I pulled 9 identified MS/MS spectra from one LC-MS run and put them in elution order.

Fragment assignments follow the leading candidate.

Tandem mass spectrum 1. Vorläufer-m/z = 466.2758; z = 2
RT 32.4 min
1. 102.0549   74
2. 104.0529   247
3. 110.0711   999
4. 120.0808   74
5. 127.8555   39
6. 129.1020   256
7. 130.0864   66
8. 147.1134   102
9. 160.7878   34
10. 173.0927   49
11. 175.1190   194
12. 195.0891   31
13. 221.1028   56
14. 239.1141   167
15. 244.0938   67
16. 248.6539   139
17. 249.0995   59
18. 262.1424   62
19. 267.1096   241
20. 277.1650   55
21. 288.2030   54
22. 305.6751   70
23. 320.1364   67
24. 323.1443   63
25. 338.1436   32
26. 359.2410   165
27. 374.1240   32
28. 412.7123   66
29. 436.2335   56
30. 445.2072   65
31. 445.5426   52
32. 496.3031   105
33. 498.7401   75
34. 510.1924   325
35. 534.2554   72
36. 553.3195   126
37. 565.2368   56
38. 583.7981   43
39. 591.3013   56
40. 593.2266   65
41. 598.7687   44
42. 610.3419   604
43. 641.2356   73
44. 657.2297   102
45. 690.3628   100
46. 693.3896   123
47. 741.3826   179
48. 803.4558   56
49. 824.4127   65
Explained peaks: 147.1134: y1 +K, 262.1424: y2 +D, 591.3013: y5 +LSE, 803.4558: y7 +IV, 129.1020: y1-H2O, 130.0864: y1-NH3, 102.0549: imm. E
ID: KIVLSEDK
How sure: 90%
Another precursor seems to contribute: HEAGDM[Oxidation]MGGHAIR [z=3] - 175.1190: y1, 267.1096: b2, 288.2030: y2, 359.2410: y3, 496.3031: y4, 553.3195: y5, 610.3419: y6, 657.2297: b6, 741.3826: y7

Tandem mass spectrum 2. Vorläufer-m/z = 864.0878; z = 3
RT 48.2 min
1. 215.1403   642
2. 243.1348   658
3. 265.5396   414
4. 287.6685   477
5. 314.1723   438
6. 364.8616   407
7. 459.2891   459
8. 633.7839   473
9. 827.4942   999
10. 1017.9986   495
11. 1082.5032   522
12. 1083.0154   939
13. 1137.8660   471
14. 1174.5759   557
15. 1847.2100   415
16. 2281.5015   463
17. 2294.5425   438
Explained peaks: 459.2891: y4, 827.4942: y8, 1017.9986: y20 2+, 1082.5032: y21 2+ +E, 1174.5759: y23 2+ +AI, 243.1348: b2 +LE, 314.1723: b3 +A, 215.1403: a2
ID: LEAIEDDSGRETDSSSAPAVTPSKK
How sure: 90%

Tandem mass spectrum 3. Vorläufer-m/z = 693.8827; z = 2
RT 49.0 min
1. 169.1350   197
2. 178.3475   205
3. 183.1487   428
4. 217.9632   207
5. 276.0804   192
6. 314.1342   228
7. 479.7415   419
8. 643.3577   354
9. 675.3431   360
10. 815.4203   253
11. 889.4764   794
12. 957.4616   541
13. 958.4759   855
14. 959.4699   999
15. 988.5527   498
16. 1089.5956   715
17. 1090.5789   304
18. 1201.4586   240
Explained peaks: 675.3431: y5, 889.4764: y7 +TL, 988.5527: y8 +V, 1089.5956: y9 +T, 643.3577: y11 2+ +PV
ID: TPVTVTLKENER
How sure: 90%

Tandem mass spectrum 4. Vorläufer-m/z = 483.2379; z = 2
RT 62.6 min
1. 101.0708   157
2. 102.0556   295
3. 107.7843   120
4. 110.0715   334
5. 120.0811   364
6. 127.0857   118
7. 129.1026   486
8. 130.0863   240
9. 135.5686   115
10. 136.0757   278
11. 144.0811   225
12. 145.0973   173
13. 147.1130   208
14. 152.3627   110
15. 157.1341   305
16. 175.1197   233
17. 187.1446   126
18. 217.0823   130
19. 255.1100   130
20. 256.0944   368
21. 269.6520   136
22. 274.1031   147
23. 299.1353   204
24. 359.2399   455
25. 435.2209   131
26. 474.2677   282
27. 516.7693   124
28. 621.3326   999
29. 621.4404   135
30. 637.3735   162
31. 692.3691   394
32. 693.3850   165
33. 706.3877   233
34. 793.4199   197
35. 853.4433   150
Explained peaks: 175.1197: y1 +R, 359.2399: y3 +LA, 474.2677: y4 +D, 621.3326: y5 +F, 692.3691: y6 +A, 793.4199: y7 +T, 274.1031: b3 +GDT, 256.0944: b3-H2O, 217.0823: DT internal, 120.0811: imm. F
ID: GDTAFDLAR
How sure: 99%

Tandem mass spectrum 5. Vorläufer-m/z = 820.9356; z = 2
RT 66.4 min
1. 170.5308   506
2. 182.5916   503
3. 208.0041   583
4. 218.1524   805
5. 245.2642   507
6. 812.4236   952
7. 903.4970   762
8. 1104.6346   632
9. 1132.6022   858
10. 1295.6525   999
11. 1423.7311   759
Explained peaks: 218.1524: y2 +AK, 903.4970: b7, 1132.6022: b9 +QT, 1295.6525: b10 +Y, 1423.7311: b11 +Q, 812.4236: prec-NH3 2+
ID: LYRVELEQTYQAK
How sure: 90%

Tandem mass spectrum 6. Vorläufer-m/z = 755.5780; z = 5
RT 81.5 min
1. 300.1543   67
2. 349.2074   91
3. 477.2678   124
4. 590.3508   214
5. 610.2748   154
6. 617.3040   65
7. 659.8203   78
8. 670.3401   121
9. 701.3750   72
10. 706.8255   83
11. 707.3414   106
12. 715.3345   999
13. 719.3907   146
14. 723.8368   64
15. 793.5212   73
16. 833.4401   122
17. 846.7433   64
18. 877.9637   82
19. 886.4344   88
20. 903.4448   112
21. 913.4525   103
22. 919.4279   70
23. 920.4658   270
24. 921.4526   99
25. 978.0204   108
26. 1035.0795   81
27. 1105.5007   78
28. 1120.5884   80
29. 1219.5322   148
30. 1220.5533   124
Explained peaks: 349.2074: y3 +TTK, 477.2678: y4 +Q, 590.3508: y5 +I, 719.3907: y6 +E, 833.4401: y7 +N, 920.4658: y8 +S, 1120.5884: y10 +TV, 1105.5007: b9, 1219.5322: b10 +N, 610.2748: b10 2+, 723.8368: b12 2+ +VQ, 701.3750: y6-H2O, 903.4448: y8-NH3, 715.3345: b12-NH3 2+
ID: IQVHYYEDGNVQLVSHKDVQDSVTVSNEIQTTK
How sure: 90%

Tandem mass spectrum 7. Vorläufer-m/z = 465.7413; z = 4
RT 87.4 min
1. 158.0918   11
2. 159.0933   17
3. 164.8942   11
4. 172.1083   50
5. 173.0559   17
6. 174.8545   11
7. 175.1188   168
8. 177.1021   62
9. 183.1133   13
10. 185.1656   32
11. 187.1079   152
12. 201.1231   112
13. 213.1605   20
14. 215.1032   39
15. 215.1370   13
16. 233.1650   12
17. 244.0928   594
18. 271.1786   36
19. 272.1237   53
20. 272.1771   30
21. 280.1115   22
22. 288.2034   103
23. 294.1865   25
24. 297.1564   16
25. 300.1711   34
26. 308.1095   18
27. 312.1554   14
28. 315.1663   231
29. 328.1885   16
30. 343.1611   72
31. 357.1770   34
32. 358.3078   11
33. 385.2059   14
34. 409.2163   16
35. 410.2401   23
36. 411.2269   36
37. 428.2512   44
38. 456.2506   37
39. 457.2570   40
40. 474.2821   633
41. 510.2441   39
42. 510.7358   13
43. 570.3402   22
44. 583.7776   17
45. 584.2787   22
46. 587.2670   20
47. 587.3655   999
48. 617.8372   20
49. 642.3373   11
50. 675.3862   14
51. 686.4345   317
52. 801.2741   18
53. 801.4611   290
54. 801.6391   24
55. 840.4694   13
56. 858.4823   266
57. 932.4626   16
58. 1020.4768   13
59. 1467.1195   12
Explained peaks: 175.1188: y1 +R, 288.2034: y2 +L, 840.4694: y7, 215.1032: b2 +VD, 312.1554: b3 +P, 1020.4768: b9, 158.0918: y1-NH3, 271.1786: y2-NH3, 187.1079: a2
ID: VDPGFIYNNNNNLPLR
How sure: 90%
Another precursor seems to contribute: AGDVLWLR [z=2] - 244.0928: b3, 343.1611: b4, 474.2821: y3, 587.3655: y4, 686.4345: y5, 801.4611: y6, 858.4823: y7

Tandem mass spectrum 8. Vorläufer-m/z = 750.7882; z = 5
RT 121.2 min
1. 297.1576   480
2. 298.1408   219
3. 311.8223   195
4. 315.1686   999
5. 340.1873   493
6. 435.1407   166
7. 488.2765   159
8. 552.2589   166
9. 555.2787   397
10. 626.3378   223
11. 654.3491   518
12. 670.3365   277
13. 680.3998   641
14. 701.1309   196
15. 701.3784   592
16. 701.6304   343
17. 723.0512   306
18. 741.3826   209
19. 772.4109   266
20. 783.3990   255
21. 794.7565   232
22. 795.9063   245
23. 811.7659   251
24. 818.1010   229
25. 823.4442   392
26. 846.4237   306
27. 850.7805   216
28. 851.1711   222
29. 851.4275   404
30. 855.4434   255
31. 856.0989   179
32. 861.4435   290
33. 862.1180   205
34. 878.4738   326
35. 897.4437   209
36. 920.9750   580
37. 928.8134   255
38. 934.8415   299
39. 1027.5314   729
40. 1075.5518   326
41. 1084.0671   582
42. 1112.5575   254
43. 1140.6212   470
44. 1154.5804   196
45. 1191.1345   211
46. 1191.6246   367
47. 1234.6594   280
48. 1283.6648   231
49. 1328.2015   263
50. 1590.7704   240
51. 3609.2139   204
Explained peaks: 488.2765: y4, 772.4109: y6 +FH, 1590.7704: y13, 795.9063: y13 2+, 920.9750: y15 2+ +HI, 1027.5314: y17 2+ +NV, 1084.0671: y18 2+ +L, 723.0512: y18 3+, 1140.6212: y19 2+ +L, 1191.1345: y20 2+ +T, 1234.6594: y21 2+ +S, 823.4442: y21 3+, 861.4435: y22 3+ +N, 315.1686: b3 +NSL, 654.3491: b6 +PEL, 741.3826: b7 +S, 1075.5518: y18-NH3 2+, 297.1576: b3-H2O, 298.1408: b3-NH3, 851.4275: b8-H2O, 340.1873: LPE internal, 555.2787: PELSQ internal
ID: NSLPELSQVEANSTLLNVHIVFEGEKEFHQNVK
How sure: 90%

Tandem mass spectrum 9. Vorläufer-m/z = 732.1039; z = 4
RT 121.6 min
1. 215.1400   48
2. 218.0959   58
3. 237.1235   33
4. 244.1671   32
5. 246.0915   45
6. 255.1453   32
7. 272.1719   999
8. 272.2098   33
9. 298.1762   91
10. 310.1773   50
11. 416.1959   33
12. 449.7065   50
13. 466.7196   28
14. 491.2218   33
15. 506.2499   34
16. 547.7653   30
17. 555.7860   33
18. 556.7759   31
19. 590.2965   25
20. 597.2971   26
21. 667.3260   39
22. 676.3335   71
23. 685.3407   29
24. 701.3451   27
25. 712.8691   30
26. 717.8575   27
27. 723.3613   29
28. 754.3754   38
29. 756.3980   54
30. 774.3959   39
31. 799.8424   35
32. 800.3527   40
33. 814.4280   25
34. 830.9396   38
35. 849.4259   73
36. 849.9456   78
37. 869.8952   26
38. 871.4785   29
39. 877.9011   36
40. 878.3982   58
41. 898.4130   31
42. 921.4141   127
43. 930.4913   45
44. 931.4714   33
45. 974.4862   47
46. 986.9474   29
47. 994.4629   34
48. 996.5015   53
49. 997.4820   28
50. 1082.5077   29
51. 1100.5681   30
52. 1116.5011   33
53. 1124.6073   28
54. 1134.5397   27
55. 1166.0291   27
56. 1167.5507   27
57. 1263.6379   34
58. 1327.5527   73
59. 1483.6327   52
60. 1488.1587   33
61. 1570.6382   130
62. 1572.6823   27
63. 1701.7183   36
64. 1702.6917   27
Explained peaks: 310.1773: y2 +YK, 754.3754: y6, 996.5015: y8 +EI, 1124.6073: y9 +K, 712.8691: y12 2+ +NSV, 756.3980: y13 2+ +S, 849.4259: y15 2+ +SV, 974.4862: y17 2+ +SY, 1483.6327: b13-H2O, 799.8424: b14-NH3 2+
ID: EDKHFGYTSYSVSNSVKEIMAEIYK
How sure: 90%

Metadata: The sample was taken from Mus musculus. The protease here was trypsin. Setup: Orbitrap Exploris 480, HCD.